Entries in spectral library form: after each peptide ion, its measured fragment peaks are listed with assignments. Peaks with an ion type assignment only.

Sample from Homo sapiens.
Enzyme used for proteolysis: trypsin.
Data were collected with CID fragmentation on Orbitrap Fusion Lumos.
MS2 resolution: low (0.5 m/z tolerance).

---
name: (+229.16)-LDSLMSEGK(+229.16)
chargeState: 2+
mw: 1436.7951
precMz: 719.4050
mass: [376.27,433.30,458.28,545.31,562.37,640.44,649.41,658.39,710.44,780.37,789.45,876.44,980.52,1005.53,1095.55]
y: [33,46,70,25,21,19,30,33,100,33,26,16,87,32,33]
label: ["y1","y2","b2","b3","y3","b4-H2O","y4","b4","p-H2O²⁺","y5","b5","b6","y7","b7","y8"]
Chance of being right: 99%